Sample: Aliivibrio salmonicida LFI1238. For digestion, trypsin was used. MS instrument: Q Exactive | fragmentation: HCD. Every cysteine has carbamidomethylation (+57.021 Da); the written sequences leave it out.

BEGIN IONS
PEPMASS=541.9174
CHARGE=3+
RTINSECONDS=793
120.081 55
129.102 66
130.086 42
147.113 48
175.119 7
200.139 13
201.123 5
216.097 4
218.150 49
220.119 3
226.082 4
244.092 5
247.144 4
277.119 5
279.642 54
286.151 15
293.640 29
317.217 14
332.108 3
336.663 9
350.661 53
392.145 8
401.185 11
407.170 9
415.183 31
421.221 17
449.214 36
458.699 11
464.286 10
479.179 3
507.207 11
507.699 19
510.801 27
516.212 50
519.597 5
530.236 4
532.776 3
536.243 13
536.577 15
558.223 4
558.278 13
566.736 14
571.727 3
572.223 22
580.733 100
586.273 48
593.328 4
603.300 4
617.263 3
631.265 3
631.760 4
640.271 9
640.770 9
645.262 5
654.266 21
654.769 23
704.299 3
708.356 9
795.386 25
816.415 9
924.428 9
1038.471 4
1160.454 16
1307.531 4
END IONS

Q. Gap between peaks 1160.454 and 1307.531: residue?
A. The gap comes to 147.077. The residue that fits is phenylalanine (F), residue mass 147.068.

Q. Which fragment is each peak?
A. {"580.733": "b_9++", "129.102": "y_1-H2O", "120.081": "immonium F", "350.661": "b_5++", "516.212": "b_8++", "218.150": "y_2", "147.113": "y_1", "586.273": "b_4", "130.086": "y_1-NH3", "449.214": "b_3", "415.183": "b_6++", "293.640": "b_4++", "795.386": "y_7", "654.769": "b_10++ 13C", "572.223": "b_9-NH3++", "654.266": "b_10++", "507.699": "b_8-NH3++", "421.221": "a_3", "1160.454": "b_9", "286.151": "b_2", "536.577": "p-NH3+++ 13C", "317.217": "y_3", "558.278": "a_4", "200.139": "y_2-H2O", "536.243": "p-NH3+++", "458.699": "b_7++", "507.207": "b_8-H2O++", "464.286": "y_4", "708.356": "y_6", "924.428": "y_8", "392.145": "int(DEF)", "244.092": "int(NE)", "201.123": "y_2-NH3", "645.262": "b_10-H2O++", "277.119": "int(EF)", "1038.471": "y_9", "1307.531": "b_10", "216.097": "int(NE-CO)", "593.328": "y_5", "226.082": "int(NE-H2O)", "247.144": "int(FV)", "479.179": "int(SDEF)", "571.727": "b_9-H2O++", "332.108": "int(ESD)"}

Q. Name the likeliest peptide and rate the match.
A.
  REYHNESDEFVAK (99%)

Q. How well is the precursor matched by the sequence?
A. The deviation from the calculated m/z of 541.9181 is -1.3 ppm.

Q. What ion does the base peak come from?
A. m/z 580.733 is labelled b_9++, which refers to the first 9 residues (REYHNESDE), charge 2+.

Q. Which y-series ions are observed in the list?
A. y1, y2, y3, y4, y5, y6, y7, y8 and y9.

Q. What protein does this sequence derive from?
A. Triosephosphate isomerase (tpiA, B6EPI8), residues 101 to 113.